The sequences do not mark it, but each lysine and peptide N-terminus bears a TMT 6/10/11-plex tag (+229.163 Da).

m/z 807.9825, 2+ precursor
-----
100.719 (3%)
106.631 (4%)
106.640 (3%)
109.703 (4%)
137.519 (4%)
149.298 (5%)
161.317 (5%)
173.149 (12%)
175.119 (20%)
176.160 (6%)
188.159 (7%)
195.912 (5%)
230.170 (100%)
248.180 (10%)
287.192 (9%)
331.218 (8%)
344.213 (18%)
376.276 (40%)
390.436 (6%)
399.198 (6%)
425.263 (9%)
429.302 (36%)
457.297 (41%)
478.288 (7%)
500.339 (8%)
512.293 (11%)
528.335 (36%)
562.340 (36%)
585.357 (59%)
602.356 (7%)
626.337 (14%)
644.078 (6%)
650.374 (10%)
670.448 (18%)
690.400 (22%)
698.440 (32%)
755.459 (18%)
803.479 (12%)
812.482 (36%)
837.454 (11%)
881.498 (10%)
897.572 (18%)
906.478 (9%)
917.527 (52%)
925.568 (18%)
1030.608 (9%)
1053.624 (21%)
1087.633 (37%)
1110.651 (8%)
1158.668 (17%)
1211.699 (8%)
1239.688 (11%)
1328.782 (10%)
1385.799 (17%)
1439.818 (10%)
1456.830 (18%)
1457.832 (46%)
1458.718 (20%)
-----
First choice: GGLAGIGGIQGEK (99%)
PTMs: only the fixed ones | Elemental formula: C65[13C]8H125N17[15N]2O21 | Theoretical neutral mass: 1613.9507 Da | Precursor error: -0.1 ppm | Intensity explained: 70% | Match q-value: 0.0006 | Precursor neutral mass: 1613.950 Da | Termini: one end was not made by the enzyme | Residues the ladder does not order: none
Identified fragments:
m/z 230.170: tag ion
m/z 287.192: b1
m/z 344.213: b2
m/z 376.276: y1
m/z 429.302: a3
m/z 457.297: b3
m/z 500.339: a4
m/z 528.335: b4
m/z 562.340: y3
m/z 585.357: b5
m/z 670.448: a6
m/z 690.400: y4
m/z 698.440: b6
m/z 755.459: b7
m/z 803.479: y5
m/z 812.482: b8
m/z 897.572: a9
m/z 917.527: y7
m/z 925.568: b9
m/z 1030.608: y8
m/z 1053.624: b10
m/z 1087.633: y9
m/z 1110.651: b11
m/z 1158.668: y10
m/z 1211.699: a12
m/z 1239.688: b12
m/z 1328.782: y12

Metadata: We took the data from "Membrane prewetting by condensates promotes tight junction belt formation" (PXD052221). Organism: Canis lupus familiaris. Digestion was done with trypsin. Measurements were performed with Orbitrap Fusion Lumos as the instrument.